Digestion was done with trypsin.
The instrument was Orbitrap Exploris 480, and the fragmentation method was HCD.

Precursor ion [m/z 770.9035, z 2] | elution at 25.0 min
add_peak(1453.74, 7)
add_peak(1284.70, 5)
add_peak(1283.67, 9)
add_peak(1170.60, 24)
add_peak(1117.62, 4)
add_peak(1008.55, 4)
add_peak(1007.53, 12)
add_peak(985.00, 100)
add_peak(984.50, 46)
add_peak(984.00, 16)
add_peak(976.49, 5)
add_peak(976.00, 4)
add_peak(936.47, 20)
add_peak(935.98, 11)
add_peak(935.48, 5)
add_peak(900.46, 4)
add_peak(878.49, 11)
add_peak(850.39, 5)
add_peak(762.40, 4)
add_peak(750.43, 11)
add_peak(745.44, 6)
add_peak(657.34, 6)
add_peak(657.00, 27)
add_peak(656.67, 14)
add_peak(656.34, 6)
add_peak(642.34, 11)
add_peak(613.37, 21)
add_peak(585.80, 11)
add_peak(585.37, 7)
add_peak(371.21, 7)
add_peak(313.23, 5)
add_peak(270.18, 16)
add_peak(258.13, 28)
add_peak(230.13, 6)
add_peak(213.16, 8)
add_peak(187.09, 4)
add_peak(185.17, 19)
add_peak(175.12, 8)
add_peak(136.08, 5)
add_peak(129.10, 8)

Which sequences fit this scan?
AWIYEQHPELVR
Match probability: 99%

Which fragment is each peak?
175.12: y1 | 613.37: y5 | 750.43: y6 | 878.49: y7 | 1007.53: y8 | 1170.60: y9 | 585.80: y9++ | 1283.67: y10 | 642.34: y10++ | 258.13: b2 | 371.21: b3 | 230.13: a2 | 762.40: p-NH3++ | 136.08: imm. Y

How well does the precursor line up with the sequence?
Calculated m/z 770.8990 implies an error of +5.9 ppm.

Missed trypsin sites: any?
Missed sites: 0.

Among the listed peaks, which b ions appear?
b2 and b3.